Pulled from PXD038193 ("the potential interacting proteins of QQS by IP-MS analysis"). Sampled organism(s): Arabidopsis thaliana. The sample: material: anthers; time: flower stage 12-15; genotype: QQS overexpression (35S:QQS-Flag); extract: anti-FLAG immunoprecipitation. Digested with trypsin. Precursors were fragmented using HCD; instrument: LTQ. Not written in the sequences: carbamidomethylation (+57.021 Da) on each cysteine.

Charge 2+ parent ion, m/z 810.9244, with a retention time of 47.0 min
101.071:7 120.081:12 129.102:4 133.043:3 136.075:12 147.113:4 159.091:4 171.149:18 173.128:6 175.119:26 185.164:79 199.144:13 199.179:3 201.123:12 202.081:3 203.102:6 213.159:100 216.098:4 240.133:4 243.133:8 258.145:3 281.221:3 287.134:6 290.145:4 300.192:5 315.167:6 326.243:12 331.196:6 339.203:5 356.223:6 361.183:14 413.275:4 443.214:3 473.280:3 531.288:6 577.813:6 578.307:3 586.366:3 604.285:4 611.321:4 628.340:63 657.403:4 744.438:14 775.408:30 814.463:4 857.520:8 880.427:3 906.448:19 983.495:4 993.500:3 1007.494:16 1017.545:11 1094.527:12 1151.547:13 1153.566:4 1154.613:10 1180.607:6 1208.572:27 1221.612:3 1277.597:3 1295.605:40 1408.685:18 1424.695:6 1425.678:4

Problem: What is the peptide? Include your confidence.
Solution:
* IVLSGGSTMFPGIADR [0.99]

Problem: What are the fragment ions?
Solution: y1+ (175.119), y2+ (290.145), y3+ (361.183), y5+ (531.288), y6+ (628.340), y7+ (775.408), y8+ (906.448), y9+ (1007.494), y10+ (1094.527), y11+ (1151.547), y12+ (1208.572), y13+ (1295.605), y14+ (1408.685), b2+ (213.159), b3+ (326.243), b4+ (413.275), b10+ (993.500), y13-H2O+ (1277.597), a2+ (185.164), internal-LS-CO (173.128), internal-LS (201.123), internal-SGG (202.081), internal-LSG-H2O (240.133), internal-LSG (258.145), internal-VLS (300.192), internal-LSGG (315.167), internal-PGIA (339.203), immonium F (120.081)

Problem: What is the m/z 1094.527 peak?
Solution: Identity of m/z 1094.527: y10+ - the last 10 residues (STMFPGIADR), charge 1+.

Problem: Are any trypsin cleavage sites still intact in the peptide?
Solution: There are none.

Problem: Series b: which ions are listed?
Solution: b2, b3, b4 and b10.

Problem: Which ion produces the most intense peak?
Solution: m/z 213.159, ion b2+, the first 2 residues (IV), charge 1+.